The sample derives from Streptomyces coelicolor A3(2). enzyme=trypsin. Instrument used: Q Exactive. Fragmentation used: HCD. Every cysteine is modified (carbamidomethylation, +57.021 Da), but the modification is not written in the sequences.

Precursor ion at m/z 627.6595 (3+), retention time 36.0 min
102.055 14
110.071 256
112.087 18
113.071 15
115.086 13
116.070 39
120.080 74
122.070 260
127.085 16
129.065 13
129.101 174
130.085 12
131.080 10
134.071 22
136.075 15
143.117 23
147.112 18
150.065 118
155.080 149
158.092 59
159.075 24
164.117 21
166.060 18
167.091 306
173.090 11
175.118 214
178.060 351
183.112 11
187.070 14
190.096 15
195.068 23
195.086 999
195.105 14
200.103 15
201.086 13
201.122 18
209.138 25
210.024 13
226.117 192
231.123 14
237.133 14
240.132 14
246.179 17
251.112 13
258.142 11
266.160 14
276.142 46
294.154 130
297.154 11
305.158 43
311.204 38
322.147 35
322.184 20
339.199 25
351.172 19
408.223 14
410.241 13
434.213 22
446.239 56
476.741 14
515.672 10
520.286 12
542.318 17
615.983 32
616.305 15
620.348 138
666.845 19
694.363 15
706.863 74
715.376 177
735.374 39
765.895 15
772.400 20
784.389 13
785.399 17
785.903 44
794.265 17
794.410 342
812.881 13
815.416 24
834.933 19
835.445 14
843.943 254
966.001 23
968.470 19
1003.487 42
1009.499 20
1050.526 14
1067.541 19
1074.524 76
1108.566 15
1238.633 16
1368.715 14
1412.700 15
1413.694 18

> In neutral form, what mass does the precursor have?
Taking the proton mass 1.00728 off the m/z and then multiplying by 3 gives 1879.957 Da.

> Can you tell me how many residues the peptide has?
Peptide length = 18 residues.

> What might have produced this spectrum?
GHVGTPGALAERDAQVFR
Certainty: 0.99
Other possibilities: nothing close

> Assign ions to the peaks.
102.06 is immonium E | 110.07 is immonium H | 112.09 is immonium R-NH3 | 120.08 is immonium F | 127.09 is int(PG-CO) | 129.07 is int(GA) | 131.08 is int(GT-CO) | 155.08 is int(PG) | 158.09 is y1-NH3 | 159.08 is int(GT) | 167.09 is a2 | 173.09 is int(AE-CO) | 175.12 is y1 | 187.07 is int(DA) | 195.09 is b2 | 200.10 is int(AQ) | 201.09 is int(AE) | 209.14 is int(HV-CO) | 226.12 is int(PGA) | 237.13 is int(HV) | 240.13 is int(VGT-H2O) | 258.14 is int(VGT) | 266.16 is a3 | 276.14 is b3-H2O | 294.15 is b3 | 305.16 is y2-NH3 | 322.18 is y2 | 339.20 is int(PGAL) | 351.17 is b4 | 434.21 is b5-H2O | 446.24 is y7^2+ | 620.35 is y5 | 666.85 is y12^2+ | 706.86 is y13-NH3^2+ | 715.38 is y13^2+ | 735.37 is y6 | 765.90 is y14^2+ | 772.40 is b9-H2O | 785.40 is y15-H2O^2+ | 785.90 is y15-NH3^2+ | 794.41 is y15^2+ | 834.93 is y16-H2O^2+ | 843.94 is y16^2+ | 1003.49 is y8-NH3 | 1074.52 is y9-NH3

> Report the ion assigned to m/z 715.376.
The m/z 715.376 peak is y13^2+, meaning the last 13 residues (PGALAERDAQVFR), charge 2+.

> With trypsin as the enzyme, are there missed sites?
The sequence shows 1: after R12.

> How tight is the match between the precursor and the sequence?
Theoretical m/z = 627.6624, thus error = -4.6 ppm.